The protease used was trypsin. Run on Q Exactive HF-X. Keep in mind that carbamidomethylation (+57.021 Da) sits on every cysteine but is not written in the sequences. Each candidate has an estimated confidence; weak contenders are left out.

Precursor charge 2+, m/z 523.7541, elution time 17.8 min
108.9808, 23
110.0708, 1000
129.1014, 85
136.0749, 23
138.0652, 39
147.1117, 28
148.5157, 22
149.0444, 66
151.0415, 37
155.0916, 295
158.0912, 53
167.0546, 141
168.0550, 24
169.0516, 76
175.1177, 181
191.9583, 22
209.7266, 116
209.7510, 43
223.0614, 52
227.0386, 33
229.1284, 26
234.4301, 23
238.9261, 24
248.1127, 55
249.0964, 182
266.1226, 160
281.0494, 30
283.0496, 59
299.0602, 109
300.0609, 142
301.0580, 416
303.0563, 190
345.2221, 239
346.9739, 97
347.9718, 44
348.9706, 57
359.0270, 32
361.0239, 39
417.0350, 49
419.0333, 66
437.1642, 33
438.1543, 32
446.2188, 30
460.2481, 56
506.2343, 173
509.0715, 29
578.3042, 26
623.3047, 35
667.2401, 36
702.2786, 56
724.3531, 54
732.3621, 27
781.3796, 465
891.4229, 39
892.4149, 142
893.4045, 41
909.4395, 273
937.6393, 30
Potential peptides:
- HQGTYDVAR	confident
Elemental formula: C44H67N15O15
Intensity explained: 52%
Bonds covered: 7 of 8
Residues the ladder does not order: V7-A8
Labelled peaks: imm H 110.0708, imm Y 136.0749, y1-NH3 158.0912, y1 175.1177, y2-NH3 229.1284, b2-H2O 248.1127, b2-NH3 249.0964, b2 266.1226, y3 345.2221, int(GTYD) 437.1642, y8-H2O++ 446.2188, y4 460.2481, y5 623.3047, b6 702.2786, y6 724.3531, y7 781.3796, y8-H2O 891.4229, y8-NH3 892.4149, y8 909.4395